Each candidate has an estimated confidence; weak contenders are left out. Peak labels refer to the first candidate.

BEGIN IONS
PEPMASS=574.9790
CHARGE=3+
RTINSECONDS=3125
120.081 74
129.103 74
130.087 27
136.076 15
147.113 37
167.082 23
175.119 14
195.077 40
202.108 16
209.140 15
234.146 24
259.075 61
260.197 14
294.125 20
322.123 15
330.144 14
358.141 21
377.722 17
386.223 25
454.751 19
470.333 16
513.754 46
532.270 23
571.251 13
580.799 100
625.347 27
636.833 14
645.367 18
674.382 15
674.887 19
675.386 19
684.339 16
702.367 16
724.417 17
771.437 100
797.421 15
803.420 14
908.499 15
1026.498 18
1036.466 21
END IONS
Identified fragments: y1+ +K (147.113), y2+ +S (234.146), y7+ (674.382), y8+ +P (771.437), y8++ (386.223), y9+ +H (908.499), y9++ (454.751), y12++ +DII (625.347), y13++ +V (674.887), y14++ +V (724.417), y1-H2O+ (129.103), y1-NH3+ (130.087), b2-NH3+ (259.075), b3-NH3+ (358.141), b5-H2O+ (571.251), b6-H2O+ (684.339), b7-H2O+ (797.421), y13++ M+1 (675.386)
Top hit: QM[Oxidation]VVDIIHPGVANVSK (99%)
PTMs: oxidation on M2 | Mass error: +1.0 ppm | Bond coverage: 8 of 15 | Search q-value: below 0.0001 | Measured neutral mass: 1721.915 Da

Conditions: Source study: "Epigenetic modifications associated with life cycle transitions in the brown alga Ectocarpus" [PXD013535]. Sample source (organism): Ectocarpus siliculosus. Sample details: strain: Ec32; material: histones from isolated nuclei; extract: acid-extracted histones, SDS-PAGE gel band, protease digest. The digesting enzyme was trypsin. MS/MS on Q Exactive HF-X, fragmentation by HCD.